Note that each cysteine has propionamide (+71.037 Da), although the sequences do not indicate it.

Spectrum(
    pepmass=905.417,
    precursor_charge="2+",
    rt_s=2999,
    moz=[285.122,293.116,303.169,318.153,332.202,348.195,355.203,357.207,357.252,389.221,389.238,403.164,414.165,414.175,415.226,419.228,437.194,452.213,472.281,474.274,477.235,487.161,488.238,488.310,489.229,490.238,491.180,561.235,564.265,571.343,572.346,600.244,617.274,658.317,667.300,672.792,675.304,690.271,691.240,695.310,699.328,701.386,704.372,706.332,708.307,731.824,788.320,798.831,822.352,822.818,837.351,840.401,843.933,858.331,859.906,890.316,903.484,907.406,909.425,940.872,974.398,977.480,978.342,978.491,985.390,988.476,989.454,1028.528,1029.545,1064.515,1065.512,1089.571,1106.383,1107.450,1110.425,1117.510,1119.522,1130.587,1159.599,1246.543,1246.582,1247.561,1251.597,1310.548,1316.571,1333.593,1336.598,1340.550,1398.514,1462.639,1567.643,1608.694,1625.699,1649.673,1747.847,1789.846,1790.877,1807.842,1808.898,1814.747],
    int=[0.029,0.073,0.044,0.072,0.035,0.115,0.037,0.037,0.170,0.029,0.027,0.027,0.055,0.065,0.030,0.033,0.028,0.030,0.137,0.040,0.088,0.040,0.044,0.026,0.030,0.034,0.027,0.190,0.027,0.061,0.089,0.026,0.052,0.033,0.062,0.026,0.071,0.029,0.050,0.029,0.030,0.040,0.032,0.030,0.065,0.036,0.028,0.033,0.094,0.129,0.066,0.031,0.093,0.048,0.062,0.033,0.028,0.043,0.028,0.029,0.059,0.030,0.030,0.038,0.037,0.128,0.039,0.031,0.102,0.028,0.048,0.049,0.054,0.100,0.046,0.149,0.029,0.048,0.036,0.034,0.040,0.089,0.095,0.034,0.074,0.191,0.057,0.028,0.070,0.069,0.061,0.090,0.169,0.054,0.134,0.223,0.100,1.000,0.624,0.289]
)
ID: ALYESEENCEVDPIK (0.99)
Modified residues: only the fixed ones
Theoretical neutral mass: 1808.8138 Da
Matched intensity: 24%
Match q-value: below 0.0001
Annotated peaks: y3 = 357.252 | y4 = 472.281 | y5 = 571.343 | y8 = 988.476 | y9 = 1117.510 | y10 = 1246.543 | y11 = 1333.593 | y11++ = 667.300 | y12 = 1462.639 | y12++ = 731.824 | y13 = 1625.699 | b3 = 348.195 | b4 = 477.235 | b5 = 564.265 | b7 = 822.352 | b9 = 1110.425 | y11-NH3 = 1316.571 | y13-NH3 = 1608.694 | b6-H2O = 675.304 | internal CEV = 403.164

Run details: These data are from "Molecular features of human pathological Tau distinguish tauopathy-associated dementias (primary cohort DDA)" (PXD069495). Biological source: Homo sapiens. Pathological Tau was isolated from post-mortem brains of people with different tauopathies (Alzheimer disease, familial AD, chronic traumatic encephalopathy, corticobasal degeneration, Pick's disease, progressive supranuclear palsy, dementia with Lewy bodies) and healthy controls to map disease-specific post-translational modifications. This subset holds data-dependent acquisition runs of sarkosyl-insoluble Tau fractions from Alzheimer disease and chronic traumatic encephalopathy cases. Experimental condition: material: cerebral cortex; clinical group: chronic traumatic encephalopathy; extract: sarkosyl-insoluble fraction. The protease used was trypsin. Mass spectrometer: timsTOF Pro.